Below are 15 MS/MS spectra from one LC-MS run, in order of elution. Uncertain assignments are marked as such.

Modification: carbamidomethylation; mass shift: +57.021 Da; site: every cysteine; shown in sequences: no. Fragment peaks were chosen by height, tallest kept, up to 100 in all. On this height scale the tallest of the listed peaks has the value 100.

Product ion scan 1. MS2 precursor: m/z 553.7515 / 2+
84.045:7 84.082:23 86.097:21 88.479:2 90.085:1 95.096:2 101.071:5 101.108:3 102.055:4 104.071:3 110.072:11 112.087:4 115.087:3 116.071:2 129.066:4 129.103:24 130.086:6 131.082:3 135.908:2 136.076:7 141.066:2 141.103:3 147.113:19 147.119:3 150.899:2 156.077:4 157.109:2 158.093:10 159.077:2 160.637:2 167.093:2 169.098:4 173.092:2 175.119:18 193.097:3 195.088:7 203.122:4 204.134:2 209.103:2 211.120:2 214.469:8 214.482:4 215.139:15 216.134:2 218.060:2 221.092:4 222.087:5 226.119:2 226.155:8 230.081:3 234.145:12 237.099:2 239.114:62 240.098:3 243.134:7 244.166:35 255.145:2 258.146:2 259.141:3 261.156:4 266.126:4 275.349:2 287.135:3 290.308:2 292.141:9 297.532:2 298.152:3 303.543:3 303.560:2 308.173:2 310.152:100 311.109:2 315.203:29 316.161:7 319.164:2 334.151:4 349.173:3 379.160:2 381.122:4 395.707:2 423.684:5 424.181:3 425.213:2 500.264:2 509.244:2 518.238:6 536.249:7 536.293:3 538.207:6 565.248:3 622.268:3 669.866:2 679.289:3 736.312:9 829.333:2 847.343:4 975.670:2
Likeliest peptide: LEQGGGTDDSK
Confidence in the match: confident
Ion assignments:
- 84.045: imm E-H2O
- 84.082: imm K-NH3
- 86.097: imm L/I
- 101.071: imm Q
- 101.108: imm K
- 102.055: imm E
- 129.103: y1-H2O
- 130.086: y1-NH3
- 147.113: y1
- 215.139: a2
- 216.134: y2-H2O
- 234.145: y2
- 243.134: b2
- 349.173: y3
- 423.684: y9-H2O++
- 424.181: y9-NH3++
- 565.248: y5
- 622.268: y6
- 679.289: y7
- 736.312: y8
- 847.343: y9-NH3

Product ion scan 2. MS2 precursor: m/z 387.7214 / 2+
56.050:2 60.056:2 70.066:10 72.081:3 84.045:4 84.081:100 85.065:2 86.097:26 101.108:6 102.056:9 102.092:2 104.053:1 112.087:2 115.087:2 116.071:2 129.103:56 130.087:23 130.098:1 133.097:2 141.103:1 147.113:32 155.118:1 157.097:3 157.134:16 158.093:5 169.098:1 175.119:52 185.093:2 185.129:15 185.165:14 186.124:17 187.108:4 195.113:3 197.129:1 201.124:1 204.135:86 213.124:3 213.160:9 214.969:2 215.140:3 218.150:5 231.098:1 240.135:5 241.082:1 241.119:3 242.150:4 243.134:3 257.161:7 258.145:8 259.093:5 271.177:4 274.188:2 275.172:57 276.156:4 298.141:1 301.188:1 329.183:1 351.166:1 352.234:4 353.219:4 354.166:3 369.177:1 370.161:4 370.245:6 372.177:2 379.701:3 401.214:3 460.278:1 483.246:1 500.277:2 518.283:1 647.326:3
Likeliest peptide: KADIEAK
Confidence in the match: likely
Could also be: KETTPAK, unlikely
Ion assignments (top candidate):
- 84.045: imm E-H2O
- 84.081: imm K-NH3
- 86.097: imm L/I
- 101.108: a1
- 102.056: imm E
- 129.103: y1-H2O
- 130.087: y1-NH3
- 147.113: y1
- 201.124: y2-NH3
- 218.150: y2
- 298.141: b3-NH3
- 329.183: y3-H2O
- 460.278: y4

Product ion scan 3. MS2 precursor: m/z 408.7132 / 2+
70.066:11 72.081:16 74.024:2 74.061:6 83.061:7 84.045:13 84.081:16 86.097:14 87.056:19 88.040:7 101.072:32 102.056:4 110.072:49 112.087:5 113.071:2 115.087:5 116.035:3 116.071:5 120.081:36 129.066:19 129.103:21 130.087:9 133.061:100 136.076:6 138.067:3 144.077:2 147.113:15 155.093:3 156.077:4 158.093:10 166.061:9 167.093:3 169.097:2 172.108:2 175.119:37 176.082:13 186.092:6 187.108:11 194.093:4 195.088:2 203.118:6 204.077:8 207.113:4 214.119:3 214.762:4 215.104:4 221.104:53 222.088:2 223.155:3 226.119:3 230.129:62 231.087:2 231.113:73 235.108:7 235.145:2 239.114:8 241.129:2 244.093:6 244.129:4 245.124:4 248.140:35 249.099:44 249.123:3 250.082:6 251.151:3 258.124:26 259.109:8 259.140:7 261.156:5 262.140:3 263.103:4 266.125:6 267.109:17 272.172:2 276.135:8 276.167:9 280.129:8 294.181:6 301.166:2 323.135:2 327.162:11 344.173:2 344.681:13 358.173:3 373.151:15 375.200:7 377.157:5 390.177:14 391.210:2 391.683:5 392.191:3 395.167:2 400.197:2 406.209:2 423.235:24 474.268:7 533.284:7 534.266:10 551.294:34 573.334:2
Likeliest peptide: GADVVNNK
Confidence in the match: probable
Ion assignments:
- 72.081: imm V
- 84.081: imm K-NH3
- 87.056: imm N
- 88.040: imm D
- 101.072: a2
- 129.066: b2
- 129.103: y1-H2O
- 130.087: y1-NH3
- 147.113: y1
- 244.093: b3
- 244.129: y2-NH3
- 261.156: y2
- 358.173: y3-NH3
- 375.200: y3
- 474.268: y4
- 573.334: y5

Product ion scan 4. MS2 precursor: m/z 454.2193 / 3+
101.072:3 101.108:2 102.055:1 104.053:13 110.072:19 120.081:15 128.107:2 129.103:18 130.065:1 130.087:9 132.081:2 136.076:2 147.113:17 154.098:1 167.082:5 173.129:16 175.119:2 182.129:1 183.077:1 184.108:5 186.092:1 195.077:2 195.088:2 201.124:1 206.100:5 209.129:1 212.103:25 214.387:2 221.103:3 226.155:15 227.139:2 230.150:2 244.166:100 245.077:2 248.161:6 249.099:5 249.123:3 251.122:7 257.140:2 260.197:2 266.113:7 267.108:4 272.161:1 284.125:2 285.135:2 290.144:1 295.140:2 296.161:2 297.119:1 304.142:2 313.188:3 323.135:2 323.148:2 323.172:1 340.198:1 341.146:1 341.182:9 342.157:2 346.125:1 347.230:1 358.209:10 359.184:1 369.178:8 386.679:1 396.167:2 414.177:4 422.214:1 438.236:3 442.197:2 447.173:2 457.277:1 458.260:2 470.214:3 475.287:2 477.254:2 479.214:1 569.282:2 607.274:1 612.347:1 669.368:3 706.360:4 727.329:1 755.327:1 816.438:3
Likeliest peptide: MFEHFGHQVTK
Confidence in the match: confident
Ion assignments:
- 101.072: imm Q
- 101.108: imm K
- 102.055: imm E
- 104.053: imm M
- 110.072: imm H
- 120.081: imm F
- 129.103: y1-H2O
- 130.087: y1-NH3
- 147.113: y1
- 230.150: y2-H2O
- 248.161: y2
- 251.122: a2
- 323.148: internal-GHQ
- 342.157: internal-HFG
- 347.230: y3
- 396.167: internal-FEH-H2O
- 414.177: internal-FEH
- 422.214: internal-GHQV
- 457.277: y4-H2O
- 458.260: y4-NH3
- 470.214: internal-FGHQ
- 475.287: y4
- 477.254: y8++
- 479.214: internal-HFGH
- 612.347: y5
- 669.368: y6
- 816.438: y7

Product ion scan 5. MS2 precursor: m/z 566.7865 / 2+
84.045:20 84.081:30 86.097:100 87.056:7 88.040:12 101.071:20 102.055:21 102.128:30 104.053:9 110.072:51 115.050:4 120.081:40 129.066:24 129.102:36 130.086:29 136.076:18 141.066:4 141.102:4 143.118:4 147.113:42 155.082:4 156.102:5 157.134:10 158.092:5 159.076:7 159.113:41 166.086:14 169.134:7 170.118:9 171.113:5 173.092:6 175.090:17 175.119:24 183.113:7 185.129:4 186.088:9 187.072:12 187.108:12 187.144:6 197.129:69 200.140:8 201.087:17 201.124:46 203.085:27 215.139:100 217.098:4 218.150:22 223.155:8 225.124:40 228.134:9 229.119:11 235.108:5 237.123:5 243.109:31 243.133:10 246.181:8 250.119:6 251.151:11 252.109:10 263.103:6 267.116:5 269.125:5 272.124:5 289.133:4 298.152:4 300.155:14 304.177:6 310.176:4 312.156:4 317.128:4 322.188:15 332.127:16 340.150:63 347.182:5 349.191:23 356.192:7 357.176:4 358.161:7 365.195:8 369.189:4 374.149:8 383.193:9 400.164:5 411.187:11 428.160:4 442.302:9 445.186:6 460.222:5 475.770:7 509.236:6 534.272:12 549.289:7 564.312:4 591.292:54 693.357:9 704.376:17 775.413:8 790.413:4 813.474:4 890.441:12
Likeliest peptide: EIDALGGQMAK
Confidence in the match: confident
Ion assignments:
- 84.045: imm E-H2O
- 84.081: imm K-NH3
- 86.097: imm L/I
- 87.056: internal-GG-CO
- 88.040: imm D
- 101.071: imm Q
- 102.055: a1
- 104.053: imm M
- 115.050: internal-GG
- 129.102: y1-H2O
- 130.086: y1-NH3
- 143.118: internal-LG-CO
- 147.113: y1
- 157.134: internal-AL-CO
- 158.092: internal-GQ-CO
- 159.076: internal-DA-CO
- 171.113: internal-LG
- 175.090: internal-MA-CO
- 185.129: internal-AL
- 186.088: internal-GQ
- 187.072: internal-DA
- 200.140: y2-H2O
- 201.124: y2-NH3
- 203.085: internal-MA
- 215.139: a2
- 218.150: y2
- 225.124: b2-H2O
- 228.134: internal-LGG
- 229.119: internal-ID
- 243.109: internal-GGQ
- 243.133: b2
- 300.155: internal-IDA
- 317.128: internal-GQM
- 340.150: b3-H2O
- 349.191: y3
- 356.192: internal-LGGQ
- 357.176: internal-DALG
- 358.161: b3
- 374.149: internal-GGQM
- 411.187: b4-H2O
- 460.222: y4-NH3
- 534.272: y5
- 591.292: y6
- 704.376: y7
- 775.413: y8
- 890.441: y9

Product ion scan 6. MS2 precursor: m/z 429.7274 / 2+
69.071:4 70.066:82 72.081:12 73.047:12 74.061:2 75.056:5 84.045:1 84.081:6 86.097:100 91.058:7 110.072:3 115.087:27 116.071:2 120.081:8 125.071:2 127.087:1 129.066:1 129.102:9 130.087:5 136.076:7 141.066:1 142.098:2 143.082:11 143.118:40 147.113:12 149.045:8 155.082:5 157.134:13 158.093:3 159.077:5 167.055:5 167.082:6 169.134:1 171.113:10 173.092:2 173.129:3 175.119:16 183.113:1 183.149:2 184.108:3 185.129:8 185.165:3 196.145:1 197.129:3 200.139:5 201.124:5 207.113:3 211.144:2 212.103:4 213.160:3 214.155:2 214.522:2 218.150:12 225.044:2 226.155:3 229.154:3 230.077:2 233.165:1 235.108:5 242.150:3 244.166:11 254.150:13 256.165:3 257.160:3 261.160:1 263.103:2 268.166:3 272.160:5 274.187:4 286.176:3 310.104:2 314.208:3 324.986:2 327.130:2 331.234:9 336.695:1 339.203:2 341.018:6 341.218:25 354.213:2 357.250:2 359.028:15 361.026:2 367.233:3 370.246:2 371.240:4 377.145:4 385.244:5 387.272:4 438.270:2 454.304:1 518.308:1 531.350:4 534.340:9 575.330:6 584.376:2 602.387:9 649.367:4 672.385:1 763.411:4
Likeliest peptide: DAPGFPVR
Confidence in the match: confident
Ion assignments:
- 70.066: imm P
- 72.081: imm V
- 120.081: imm F
- 158.093: y1-NH3
- 159.077: a2
- 175.119: y1
- 257.160: y2-NH3
- 274.187: y2
- 336.695: y6++
- 354.213: y3-NH3
- 371.240: y3
- 518.308: y4
- 575.330: y5
- 672.385: y6

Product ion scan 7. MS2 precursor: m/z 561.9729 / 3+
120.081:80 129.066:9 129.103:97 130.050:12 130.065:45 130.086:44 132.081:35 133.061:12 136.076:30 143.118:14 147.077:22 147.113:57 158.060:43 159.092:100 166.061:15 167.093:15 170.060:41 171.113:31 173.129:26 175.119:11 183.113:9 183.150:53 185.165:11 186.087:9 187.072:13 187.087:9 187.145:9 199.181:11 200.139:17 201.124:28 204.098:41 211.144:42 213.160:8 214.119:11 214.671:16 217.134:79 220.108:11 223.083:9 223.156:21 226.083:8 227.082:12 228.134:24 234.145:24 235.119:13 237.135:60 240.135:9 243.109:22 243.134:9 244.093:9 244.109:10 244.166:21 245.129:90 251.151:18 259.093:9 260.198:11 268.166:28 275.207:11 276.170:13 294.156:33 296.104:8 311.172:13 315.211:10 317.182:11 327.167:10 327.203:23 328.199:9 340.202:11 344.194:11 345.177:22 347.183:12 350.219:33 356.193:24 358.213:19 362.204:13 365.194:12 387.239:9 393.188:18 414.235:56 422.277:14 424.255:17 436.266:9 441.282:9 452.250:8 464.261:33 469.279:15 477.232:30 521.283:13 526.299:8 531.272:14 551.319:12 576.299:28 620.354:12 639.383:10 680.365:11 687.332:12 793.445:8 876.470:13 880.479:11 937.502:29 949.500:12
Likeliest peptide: LGANIVAVNQQVDQSK
Confidence in the match: confident
Ion assignments:
- 129.103: y1-H2O
- 130.086: y1-NH3
- 143.118: a2
- 147.113: y1
- 171.113: b2
- 234.145: y2
- 328.199: a4
- 344.194: y3-H2O
- 345.177: y3-NH3
- 356.193: b4
- 362.204: y3
- 441.282: a5
- 452.250: b5-NH3
- 469.279: b5
- 477.232: y4
- 551.319: b6-NH3
- 576.299: y5
- 639.383: b7
- 687.332: y6-NH3

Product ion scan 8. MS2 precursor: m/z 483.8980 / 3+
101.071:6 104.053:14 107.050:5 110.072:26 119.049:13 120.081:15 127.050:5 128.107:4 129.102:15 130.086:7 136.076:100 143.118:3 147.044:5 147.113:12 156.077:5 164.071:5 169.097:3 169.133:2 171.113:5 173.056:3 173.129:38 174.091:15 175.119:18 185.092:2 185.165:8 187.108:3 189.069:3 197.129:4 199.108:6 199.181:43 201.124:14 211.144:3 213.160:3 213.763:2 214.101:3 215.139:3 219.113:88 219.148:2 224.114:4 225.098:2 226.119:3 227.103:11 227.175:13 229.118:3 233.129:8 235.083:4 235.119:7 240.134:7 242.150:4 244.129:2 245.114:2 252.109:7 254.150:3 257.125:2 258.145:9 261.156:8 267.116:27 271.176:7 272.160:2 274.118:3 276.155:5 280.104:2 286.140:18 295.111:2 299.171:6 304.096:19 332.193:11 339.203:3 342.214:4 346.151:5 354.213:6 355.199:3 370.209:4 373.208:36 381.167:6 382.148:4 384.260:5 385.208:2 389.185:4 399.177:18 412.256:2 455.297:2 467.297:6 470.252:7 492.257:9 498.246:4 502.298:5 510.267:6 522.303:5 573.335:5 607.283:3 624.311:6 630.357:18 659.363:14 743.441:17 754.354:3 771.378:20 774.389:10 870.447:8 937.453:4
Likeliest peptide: YMGDLVFNHPEK
Confidence in the match: confident
Ion assignments:
- 104.053: imm M
- 110.072: imm H
- 120.081: imm F
- 129.102: y1-H2O
- 130.086: y1-NH3
- 136.076: imm Y
- 147.113: y1
- 187.108: y3++
- 258.145: y2-H2O
- 267.116: a2
- 276.155: y2
- 286.140: internal-GDL
- 295.111: b2
- 304.096: internal-MGD
- 355.199: y3-H2O
- 373.208: y3
- 385.208: internal-GDLV
- 399.177: internal-FNH
- 492.257: y4-H2O
- 498.246: internal-VFNH
- 510.267: y4
- 607.283: y5-NH3
- 624.311: y5
- 754.354: y6-NH3
- 771.378: y6
- 870.447: y7

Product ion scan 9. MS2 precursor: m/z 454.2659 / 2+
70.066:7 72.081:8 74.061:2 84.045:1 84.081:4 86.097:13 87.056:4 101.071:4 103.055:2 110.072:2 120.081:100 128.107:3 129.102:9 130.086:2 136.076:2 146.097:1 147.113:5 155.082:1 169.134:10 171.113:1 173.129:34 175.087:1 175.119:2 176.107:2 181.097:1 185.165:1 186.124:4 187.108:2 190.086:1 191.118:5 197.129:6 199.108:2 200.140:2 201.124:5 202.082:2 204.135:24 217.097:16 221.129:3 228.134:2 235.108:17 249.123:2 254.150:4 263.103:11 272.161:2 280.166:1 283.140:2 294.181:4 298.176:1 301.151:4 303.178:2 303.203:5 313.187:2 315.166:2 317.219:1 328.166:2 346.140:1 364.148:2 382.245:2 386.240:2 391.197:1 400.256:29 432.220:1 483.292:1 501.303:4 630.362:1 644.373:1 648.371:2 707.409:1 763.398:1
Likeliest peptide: TVVSNIFK
Confidence in the match: probable
Ion assignments:
- 72.081: imm V
- 74.061: a1
- 84.081: imm K-NH3
- 86.097: imm L/I
- 87.056: imm N
- 120.081: imm F
- 129.102: y1-H2O
- 130.086: y1-NH3
- 147.113: y1
- 173.129: a2
- 187.108: internal-VS
- 200.140: internal-NI-CO
- 201.124: b2
- 202.082: internal-SN
- 228.134: internal-NI
- 283.140: internal-VSN-H2O
- 294.181: y2
- 301.151: internal-VSN
- 315.166: internal-SNI
- 707.409: y6

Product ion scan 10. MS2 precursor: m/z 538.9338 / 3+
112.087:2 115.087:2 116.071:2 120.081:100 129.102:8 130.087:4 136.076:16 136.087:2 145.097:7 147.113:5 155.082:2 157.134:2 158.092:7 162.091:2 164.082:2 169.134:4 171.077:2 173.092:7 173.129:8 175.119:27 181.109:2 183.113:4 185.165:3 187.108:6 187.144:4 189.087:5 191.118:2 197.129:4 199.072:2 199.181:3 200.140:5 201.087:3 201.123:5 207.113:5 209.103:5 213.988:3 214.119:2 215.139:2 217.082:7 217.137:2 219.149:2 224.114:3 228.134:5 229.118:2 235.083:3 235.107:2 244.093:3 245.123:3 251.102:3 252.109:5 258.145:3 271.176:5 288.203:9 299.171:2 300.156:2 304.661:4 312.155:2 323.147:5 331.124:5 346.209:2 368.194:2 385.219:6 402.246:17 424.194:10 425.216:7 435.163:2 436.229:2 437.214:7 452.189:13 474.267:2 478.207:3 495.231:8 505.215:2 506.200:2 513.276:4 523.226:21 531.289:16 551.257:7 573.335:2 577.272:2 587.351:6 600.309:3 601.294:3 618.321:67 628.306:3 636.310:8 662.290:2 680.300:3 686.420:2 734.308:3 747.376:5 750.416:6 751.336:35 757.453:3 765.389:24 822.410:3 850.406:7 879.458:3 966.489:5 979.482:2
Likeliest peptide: AENHAIDVFSENLR
Confidence in the match: confident
Ion assignments:
- 112.087: imm R-NH3
- 120.081: imm F
- 158.092: y1-NH3
- 173.092: a2
- 175.119: y1
- 181.109: internal-HA-CO
- 189.087: internal-SE-CO
- 199.072: internal-SE-H2O
- 200.140: internal-NL-CO
- 201.087: b2
- 201.123: internal-ID-CO
- 207.113: internal-FS-CO
- 209.103: internal-HA
- 217.082: internal-SE
- 224.114: internal-NH-CO
- 228.134: internal-NL
- 229.118: internal-ID
- 235.107: internal-FS
- 244.093: internal-EN
- 252.109: internal-NH
- 271.176: y2-NH3
- 288.203: y2
- 300.156: internal-AID
- 323.147: internal-NHA
- 331.124: internal-SEN
- 385.219: y3-NH3
- 402.246: y3
- 424.194: a4
- 435.163: b4-NH3
- 436.229: internal-NHAI
- 437.214: internal-HAID
- 452.189: b4
- 495.231: a5
- 505.215: b5-H2O
- 506.200: b5-NH3
- 513.276: y4-H2O
- 523.226: b5
- 531.289: y4
- 600.309: y5-H2O
- 601.294: y5-NH3
- 618.321: y5
- 636.310: b6
- 734.308: b7-NH3
- 747.376: y6-H2O
- 751.336: b7
- 765.389: y6
- 822.410: a8
- 850.406: b8
- 979.482: y8
Apparently also in the isolation window: TAFALNIAQK/2 at m/z 538.81, with y1 147.113, y3 346.209, y5 573.335, y6 686.420, y7 757.453

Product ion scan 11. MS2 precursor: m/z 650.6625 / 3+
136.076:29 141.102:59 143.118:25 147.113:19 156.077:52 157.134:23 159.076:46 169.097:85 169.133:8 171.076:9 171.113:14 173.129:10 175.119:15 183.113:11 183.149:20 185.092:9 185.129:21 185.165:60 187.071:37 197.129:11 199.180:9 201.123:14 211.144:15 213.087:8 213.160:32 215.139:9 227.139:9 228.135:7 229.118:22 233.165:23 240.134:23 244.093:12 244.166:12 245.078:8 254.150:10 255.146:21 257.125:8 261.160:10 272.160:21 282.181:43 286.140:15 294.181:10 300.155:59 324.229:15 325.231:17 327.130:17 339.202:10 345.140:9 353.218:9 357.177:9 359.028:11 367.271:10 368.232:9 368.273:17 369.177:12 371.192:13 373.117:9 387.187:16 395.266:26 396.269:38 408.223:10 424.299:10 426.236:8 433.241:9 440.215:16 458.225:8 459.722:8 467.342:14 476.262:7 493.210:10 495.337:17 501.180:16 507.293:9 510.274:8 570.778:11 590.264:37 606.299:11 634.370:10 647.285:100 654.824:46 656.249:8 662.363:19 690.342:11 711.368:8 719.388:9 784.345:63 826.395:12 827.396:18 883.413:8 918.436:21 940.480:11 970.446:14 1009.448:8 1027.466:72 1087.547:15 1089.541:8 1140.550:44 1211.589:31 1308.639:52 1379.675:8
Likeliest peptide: VTGASFEAVGLPDCITQGK
Confidence in the match: possible
Ion assignments:
- 147.113: y1
- 173.129: a2
- 183.113: b2-H2O
- 201.123: b2
- 240.134: b3-H2O
- 433.241: y4
- 459.722: y8++
- 918.436: y8

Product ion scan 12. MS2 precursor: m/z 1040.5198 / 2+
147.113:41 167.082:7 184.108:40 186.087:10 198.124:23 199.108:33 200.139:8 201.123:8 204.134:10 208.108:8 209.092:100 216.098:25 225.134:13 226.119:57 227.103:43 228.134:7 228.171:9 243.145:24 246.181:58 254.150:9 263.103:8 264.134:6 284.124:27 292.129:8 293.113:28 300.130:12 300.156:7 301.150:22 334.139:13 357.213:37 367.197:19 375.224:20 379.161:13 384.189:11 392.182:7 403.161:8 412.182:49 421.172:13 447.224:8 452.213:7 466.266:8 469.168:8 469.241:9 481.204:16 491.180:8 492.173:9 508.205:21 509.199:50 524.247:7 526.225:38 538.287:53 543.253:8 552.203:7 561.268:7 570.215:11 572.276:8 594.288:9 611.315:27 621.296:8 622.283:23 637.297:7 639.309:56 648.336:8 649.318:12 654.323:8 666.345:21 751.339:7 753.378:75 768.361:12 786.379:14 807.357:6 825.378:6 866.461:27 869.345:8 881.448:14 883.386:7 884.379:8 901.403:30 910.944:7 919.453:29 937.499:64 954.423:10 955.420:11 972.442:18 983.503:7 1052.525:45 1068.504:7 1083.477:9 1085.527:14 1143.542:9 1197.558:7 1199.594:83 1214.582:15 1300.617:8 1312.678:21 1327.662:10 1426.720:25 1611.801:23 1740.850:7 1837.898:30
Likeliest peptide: NKPEGQNIFDALSQYEVK
Confidence in the match: confident
Ion assignments:
- 147.113: y1
- 186.087: internal-GQ
- 199.108: internal-PE-CO
- 200.139: internal-NI-CO
- 201.123: internal-LS
- 209.092: internal-PE-H2O
- 216.098: internal-SQ
- 225.134: b2-H2O
- 226.119: b2-NH3
- 227.103: internal-PE
- 228.134: internal-NI
- 228.171: y2-H2O
- 243.145: b2
- 246.181: y2
- 263.103: internal-FD
- 264.134: internal-QY-CO
- 284.124: internal-PEG
- 292.129: internal-QY
- 293.113: internal-YE
- 300.130: internal-GQN
- 300.156: internal-DAL
- 334.139: internal-FDA
- 357.213: y3-H2O
- 375.224: y3
- 379.161: internal-SQY
- 392.182: internal-YEV
- 403.161: internal-QYE-H2O
- 412.182: internal-PEGQ
- 421.172: internal-QYE
- 447.224: internal-IFDA
- 452.213: b4-NH3
- 469.241: b4
- 508.205: internal-SQYE
- 526.225: internal-PEGQN
- 538.287: y4
- 572.276: b10++
- 637.297: b6-NH3
- 639.309: internal-PEGQNI
- 648.336: y5-H2O
- 649.318: y5-NH3
- 654.323: b6
- 666.345: y5
- 751.339: b7-NH3
- 753.378: y6
- 768.361: b7
- 866.461: y7
- 881.448: b8
- 910.944: y16-NH3++
- 919.453: y16++
- 937.499: y8
- 983.503: y17++
- 1052.525: y9
- 1143.542: b10
- 1197.558: b11-NH3
- 1199.594: y10
- 1214.582: b11
- 1312.678: y11
- 1327.662: b12
- 1426.720: y12
- 1611.801: y14
- 1740.850: y15
- 1837.898: y16
Apparently also in the isolation window: DSEHTMSVLTITSNVVYGK/2 at m/z 1041.01, with y2 204.134, y3 367.197, y4 466.266, b4 469.168, b5 570.215

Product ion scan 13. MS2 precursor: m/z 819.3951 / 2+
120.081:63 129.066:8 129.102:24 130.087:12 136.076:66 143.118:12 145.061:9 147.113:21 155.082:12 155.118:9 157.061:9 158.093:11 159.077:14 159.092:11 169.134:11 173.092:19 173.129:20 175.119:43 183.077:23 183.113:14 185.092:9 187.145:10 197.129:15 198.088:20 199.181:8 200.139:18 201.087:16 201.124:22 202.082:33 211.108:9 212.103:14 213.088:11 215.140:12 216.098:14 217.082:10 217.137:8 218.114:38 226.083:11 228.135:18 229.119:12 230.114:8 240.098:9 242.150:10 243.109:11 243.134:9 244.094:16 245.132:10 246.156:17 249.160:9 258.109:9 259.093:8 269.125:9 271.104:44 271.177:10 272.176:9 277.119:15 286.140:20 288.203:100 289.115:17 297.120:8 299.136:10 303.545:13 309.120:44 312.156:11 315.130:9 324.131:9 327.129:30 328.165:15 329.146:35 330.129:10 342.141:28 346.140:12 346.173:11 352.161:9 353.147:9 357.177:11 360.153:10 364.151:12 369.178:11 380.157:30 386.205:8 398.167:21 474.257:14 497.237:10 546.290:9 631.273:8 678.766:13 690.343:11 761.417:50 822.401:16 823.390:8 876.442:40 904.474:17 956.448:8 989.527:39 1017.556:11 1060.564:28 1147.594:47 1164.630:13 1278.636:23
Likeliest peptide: SNSAMSAIDSALSDIR
Confidence in the match: confident
Ion assignments:
- 158.093: y1-NH3
- 175.119: y1
- 202.082: b2
- 271.104: b3-H2O
- 271.177: y2-NH3
- 288.203: y2
- 289.115: b3
- 342.141: b4-H2O
- 360.153: b4
- 386.205: y3-NH3
- 761.417: y7
- 876.442: y8
- 989.527: y9
- 1060.564: y10
- 1147.594: y11
- 1278.636: y12

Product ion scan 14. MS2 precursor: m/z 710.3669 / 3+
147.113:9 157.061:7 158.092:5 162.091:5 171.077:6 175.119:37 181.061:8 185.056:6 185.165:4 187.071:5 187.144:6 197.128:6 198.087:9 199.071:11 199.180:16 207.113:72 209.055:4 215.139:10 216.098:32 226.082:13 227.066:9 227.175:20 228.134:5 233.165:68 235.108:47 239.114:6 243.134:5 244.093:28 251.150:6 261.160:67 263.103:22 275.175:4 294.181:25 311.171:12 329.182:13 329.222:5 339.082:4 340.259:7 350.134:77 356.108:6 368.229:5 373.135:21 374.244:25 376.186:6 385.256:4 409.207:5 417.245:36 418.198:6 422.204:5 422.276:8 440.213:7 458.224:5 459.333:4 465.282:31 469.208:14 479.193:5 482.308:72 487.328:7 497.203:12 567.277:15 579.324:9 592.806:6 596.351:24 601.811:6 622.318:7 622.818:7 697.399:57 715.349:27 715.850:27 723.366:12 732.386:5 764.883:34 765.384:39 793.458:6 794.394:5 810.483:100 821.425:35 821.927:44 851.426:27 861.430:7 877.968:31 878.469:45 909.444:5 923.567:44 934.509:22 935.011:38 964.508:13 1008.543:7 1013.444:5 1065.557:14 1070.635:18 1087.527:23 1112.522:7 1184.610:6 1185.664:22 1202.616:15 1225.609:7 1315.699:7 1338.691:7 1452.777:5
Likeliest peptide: NEEINTIIHTIGAGVGTDFK
Confidence in the match: confident
Ion assignments:
- 147.113: y1
- 216.098: a2
- 226.082: b2-H2O
- 227.066: b2-NH3
- 244.093: b2
- 294.181: y2
- 356.108: b3-NH3
- 373.135: b3
- 409.207: y3
- 567.277: y5
- 592.806: y12-H2O++
- 601.811: y12++
- 723.366: y7
- 851.426: y9
- 964.508: y10
- 1065.557: y11
- 1184.610: y12-H2O
- 1202.616: y12
- 1315.699: y13
Apparently also in the isolation window: LFILLVGERPEEVTDLER/3 at m/z 710.06, with y1 175.119, b2 261.160, b3 374.244, y3 417.245, b4 487.328, y6 732.386, y7 861.430, y9 1087.527

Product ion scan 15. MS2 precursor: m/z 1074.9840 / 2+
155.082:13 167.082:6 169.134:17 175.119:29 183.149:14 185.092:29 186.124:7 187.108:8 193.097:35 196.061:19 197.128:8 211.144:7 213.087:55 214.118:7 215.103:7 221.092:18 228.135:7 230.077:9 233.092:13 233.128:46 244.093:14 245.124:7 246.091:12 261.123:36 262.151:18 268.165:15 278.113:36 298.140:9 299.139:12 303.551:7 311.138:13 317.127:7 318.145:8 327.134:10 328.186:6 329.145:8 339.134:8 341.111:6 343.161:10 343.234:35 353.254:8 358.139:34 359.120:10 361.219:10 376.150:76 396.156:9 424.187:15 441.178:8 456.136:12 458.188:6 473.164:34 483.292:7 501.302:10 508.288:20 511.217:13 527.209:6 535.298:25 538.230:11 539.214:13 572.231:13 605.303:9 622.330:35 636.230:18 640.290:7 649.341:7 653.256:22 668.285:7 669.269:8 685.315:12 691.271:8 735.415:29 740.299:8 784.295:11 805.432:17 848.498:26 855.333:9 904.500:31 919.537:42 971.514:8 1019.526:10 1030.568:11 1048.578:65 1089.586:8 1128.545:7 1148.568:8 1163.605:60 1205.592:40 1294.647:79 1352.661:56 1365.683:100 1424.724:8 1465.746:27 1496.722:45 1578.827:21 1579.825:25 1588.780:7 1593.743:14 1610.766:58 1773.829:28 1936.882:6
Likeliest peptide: DPYYNMAMDEALLNFVSR
Confidence in the match: probable
Ion assignments:
- 175.119: y1
- 185.092: a2
- 187.108: internal-VS
- 213.087: b2
- 228.135: internal-LN
- 233.128: internal-PY-CO
- 245.124: y2-NH3
- 246.091: internal-NM
- 261.123: internal-PY
- 262.151: y2
- 278.113: internal-YN
- 299.139: internal-YY-CO
- 317.127: internal-NMA
- 327.134: internal-YY
- 358.139: b3-H2O
- 361.219: y3
- 376.150: b3
- 424.187: internal-PYY
- 441.178: internal-YYN
- 508.288: y4
- 511.217: a4
- 538.230: internal-PYYN
- 539.214: b4
- 605.303: y5-NH3
- 622.330: y5
- 636.230: b5-NH3
- 653.256: b5
- 669.269: internal-PYYNM
- 735.415: y6
- 784.295: b6
- 848.498: y7
- 855.333: b7
- 919.537: y8
- 1030.568: y9-H2O
- 1048.578: y9
- 1163.605: y10
- 1294.647: y11
- 1365.683: y12
- 1496.722: y13
- 1593.743: y14-NH3
- 1610.766: y14
- 1773.829: y15
- 1936.882: y16

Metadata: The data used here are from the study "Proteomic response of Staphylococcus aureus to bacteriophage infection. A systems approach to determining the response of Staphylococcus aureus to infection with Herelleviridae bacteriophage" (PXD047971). Source organism: Staphylococcus aureus. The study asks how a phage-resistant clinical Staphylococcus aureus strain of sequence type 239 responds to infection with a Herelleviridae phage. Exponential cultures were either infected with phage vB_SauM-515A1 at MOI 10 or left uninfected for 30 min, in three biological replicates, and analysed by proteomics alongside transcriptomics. Sample details: strain: SA191REV (sequence type 239); material: cells; medium: LB. For digestion, trypsin was used. Instrument | Q Exactive HF.